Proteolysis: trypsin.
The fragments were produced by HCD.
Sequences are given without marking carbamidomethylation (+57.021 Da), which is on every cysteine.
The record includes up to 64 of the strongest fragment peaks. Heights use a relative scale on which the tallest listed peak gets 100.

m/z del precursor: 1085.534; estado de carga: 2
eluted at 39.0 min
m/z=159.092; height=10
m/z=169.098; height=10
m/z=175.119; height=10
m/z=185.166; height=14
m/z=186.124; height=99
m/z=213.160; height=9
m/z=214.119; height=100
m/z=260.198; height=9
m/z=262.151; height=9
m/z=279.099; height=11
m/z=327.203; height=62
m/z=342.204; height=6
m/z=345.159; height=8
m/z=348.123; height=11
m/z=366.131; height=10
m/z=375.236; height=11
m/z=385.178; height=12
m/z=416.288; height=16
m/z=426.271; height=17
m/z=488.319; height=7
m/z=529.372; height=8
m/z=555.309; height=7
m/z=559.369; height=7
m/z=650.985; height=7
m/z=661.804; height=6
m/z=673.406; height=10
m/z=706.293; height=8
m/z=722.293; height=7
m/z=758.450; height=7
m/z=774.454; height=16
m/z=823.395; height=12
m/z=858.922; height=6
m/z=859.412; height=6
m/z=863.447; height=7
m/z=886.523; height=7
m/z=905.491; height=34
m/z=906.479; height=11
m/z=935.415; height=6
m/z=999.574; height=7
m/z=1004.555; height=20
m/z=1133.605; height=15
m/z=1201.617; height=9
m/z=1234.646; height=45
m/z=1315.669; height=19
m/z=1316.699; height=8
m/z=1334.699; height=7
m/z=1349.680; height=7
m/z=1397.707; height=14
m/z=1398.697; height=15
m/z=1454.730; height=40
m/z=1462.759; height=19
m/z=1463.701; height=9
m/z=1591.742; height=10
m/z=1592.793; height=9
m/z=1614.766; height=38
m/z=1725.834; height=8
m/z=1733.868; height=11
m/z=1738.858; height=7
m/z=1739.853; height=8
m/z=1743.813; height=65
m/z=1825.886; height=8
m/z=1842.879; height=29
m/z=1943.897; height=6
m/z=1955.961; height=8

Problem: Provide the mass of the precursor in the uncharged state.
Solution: 2169.053 Da [(m/z − 1.00728) × 2].

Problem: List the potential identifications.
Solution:
1. NVMSFEFNSDIQNDIGVIK - 98%

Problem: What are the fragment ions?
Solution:
186.124	a_2+
214.119	b_2+
260.198	y_2+
345.159	b_3+
416.288	y_4+
529.372	y_5+
758.450	y_7+
999.574	y_9+
1315.669	y_12+
1462.759	y_13+
1738.858	y_15+
1739.853	y_15+ isotope
1825.886	y_16+
Likely also present: NVLVECGYTEVMTNALLSR, charge 2, m/z 1085.04; its peaks: y_1+ 175.119, y_2+ 262.151, b_3+ 327.203, y_3+ 375.236, b_4+ 426.271, y_4+ 488.319, y_8+ 905.491, y_9+ 1004.555, y_10+ 1133.605, y_11+ 1234.646, y_12+ 1397.707, y_13+ 1454.730, y_14+ 1614.766, y_15+ 1743.813, y_16+ 1842.879, y_17+ 1955.961